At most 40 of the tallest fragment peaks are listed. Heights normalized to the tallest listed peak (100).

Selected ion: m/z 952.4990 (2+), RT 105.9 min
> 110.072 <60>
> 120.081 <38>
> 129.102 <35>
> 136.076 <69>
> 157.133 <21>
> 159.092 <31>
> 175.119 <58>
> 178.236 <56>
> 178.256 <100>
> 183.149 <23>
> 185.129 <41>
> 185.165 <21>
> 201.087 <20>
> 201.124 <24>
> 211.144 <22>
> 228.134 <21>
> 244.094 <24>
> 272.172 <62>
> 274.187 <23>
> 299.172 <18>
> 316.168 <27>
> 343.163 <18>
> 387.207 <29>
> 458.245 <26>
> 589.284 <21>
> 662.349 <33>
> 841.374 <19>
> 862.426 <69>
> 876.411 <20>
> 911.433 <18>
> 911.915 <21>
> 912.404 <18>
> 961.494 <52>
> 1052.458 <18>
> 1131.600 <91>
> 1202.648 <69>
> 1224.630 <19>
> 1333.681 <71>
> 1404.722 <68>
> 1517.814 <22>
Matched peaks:
y1 175.119
y2 274.187
y6 662.349
y8 862.426
y9 961.494
y11 1131.600
y12 1202.648
y13 1333.681
y14 1404.722
y15 1517.814
b2 185.129
b3 316.168
b4 387.207
b13-H2O 1224.630
a2 157.133
internal-AE 201.087
Peptide call: LAMALAMAGLVAEGTTEVR
Certainty: 0.90
Modifications: none | Chemical formula: C81H142N22O26S2 | Calculated monoisotopic mass: 1902.9907 Da | Matched intensity: 48% | Bonds covered: 12 of 18 | Observed mass: 1902.983 Da | Order taken from the database: L1-A2, G9-L10, A12-E13, G14-E17

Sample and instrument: Taxonomy: Moorella thermoacetica ATCC 39073. Sample details: strain: ATCC 39073. The peptides come from proteins digested with trypsin. Note that the data were acquired on Orbitrap Fusion Lumos with HCD fragmentation.